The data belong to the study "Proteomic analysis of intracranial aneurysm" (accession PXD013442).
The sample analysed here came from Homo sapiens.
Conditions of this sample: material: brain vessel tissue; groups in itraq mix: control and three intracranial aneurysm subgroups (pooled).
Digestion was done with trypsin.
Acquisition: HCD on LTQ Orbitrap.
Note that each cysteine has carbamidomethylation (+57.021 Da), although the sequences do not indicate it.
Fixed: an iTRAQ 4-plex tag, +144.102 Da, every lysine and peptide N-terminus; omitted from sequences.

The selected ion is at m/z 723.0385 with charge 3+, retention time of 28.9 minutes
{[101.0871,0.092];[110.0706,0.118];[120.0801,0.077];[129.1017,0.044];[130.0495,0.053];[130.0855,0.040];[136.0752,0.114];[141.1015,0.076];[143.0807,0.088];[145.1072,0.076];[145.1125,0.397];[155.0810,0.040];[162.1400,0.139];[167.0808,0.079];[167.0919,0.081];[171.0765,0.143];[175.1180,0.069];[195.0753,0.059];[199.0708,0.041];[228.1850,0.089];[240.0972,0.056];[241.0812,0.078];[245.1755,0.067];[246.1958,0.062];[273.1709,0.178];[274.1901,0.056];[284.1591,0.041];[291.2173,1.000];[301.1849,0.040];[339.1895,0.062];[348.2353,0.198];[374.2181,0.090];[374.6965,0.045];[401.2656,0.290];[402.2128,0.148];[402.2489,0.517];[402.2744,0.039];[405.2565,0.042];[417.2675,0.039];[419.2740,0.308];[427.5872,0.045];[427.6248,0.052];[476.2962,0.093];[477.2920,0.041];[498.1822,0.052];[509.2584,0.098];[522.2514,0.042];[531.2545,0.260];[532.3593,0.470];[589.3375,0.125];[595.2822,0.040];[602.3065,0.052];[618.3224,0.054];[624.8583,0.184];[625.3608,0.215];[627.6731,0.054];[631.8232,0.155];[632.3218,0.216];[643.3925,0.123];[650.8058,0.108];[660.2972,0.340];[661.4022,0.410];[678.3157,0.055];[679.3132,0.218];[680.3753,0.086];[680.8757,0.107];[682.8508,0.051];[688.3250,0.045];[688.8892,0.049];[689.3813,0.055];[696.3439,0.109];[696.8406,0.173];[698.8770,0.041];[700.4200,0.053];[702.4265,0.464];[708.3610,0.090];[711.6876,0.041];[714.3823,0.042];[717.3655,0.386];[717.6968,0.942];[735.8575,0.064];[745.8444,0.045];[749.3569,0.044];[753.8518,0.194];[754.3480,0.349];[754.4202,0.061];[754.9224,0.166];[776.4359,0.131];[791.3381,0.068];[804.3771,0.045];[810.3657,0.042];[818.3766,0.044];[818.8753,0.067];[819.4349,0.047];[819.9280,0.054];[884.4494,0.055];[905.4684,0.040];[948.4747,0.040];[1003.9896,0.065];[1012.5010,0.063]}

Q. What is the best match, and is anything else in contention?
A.
  QEEEMQAKEDELQK [99%]

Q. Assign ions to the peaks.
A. 291.2173 is y1, 419.2740 is y2, 532.3593 is y3, 661.4022 is y4, 776.4359 is y5, 905.4684 is y6, 589.3375 is y7^2, 624.8583 is y8^2, 688.8892 is y9^2, 632.3218 is y13^3, 273.1709 is b1, 402.2128 is b2, 531.2545 is b3, 660.2972 is b4, 791.3381 is b5, 631.8232 is b8^2, 696.3439 is b9^2, 753.8518 is b10^2, 818.3766 is b11^2, 274.1901 is y1-NH3, 401.2656 is y2-H2O, 402.2489 is y2-NH3, 643.3925 is y4-H2O, 680.3753 is y9-NH3^2, 245.1755 is a1, 374.2181 is a2, 717.3655 is prec-NH3^3, 625.3608 is y8^2 M+1, 680.8757 is y9-NH3^2 M+1, 696.8406 is b9^2 M+1, 717.6968 is prec-NH3^3 M+1, 754.3480 is b10^2 M+1, 818.8753 is b11^2 M+1